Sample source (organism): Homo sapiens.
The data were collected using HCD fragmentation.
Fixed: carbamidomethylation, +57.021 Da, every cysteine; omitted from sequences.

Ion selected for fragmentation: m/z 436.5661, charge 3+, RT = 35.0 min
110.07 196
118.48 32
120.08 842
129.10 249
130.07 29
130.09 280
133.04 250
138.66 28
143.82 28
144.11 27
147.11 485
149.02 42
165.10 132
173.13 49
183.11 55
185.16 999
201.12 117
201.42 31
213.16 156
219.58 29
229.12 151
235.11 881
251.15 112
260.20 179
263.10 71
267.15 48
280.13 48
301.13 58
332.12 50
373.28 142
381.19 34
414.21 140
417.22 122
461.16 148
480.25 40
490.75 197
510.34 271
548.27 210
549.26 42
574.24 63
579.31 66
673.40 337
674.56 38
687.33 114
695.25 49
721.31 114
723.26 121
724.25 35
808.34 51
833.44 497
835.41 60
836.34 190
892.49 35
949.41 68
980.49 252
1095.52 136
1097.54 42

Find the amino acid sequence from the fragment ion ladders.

The precursor ion (m/z 436.5661, charge 3+) has a neutral mass of 1306.676 Da.

The y-ion series, read from the C-terminus, with a start of 19.018 (water plus a proton):
y1 147.11: +128.09 = K
y2 260.20: +113.09 = L/I
y3 373.28: +113.08 = L/I
y4 510.34: +137.06 = H
y5 673.40: +163.06 = Y
y6 833.44: +160.04 = C(+57.02)
y7 980.49: +147.05 = F
y8 1095.52: +115.03 = D
From the last y ion to the whole peptide (MH+): 212.16 = a gap (could be L/I + V, in either order)

Putting the steps together: [212.16 Da]DFCYHLLK. This is not a full sequence. Leu and Ile weigh the same, so both are written L.

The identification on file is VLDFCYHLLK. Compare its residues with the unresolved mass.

212.16 = VL (calculated 212.152)
Total: 1306.674 Da calculated, 1306.676 Da from the precursor.

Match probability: 99%
Fragment matches: 147.11 [y1] | 260.20 [y2] | 373.28 [y3] | 510.34 [y4] | 673.40 [y5] | 833.44 [y6] | 417.22 [y6^2] | 980.49 [y7] | 490.75 [y7^2] | 1095.52 [y8] | 548.27 [y8^2] | 213.16 [b2] | 129.10 [y1-H2O] | 130.09 [y1-NH3] | 185.16 [a2] | 201.12 [LD-CO internal] | 229.12 [LD internal] | 235.11 [DF-CO internal] | 251.15 [HL internal] | 263.10 [DF internal] | 301.13 [YH internal] | 414.21 [YHL internal] | 461.16 [CYH internal] | 574.24 [CYHL internal] | 110.07 [Imm-H] | 120.08 [Imm-F] | 133.04 [Imm-C(cam)]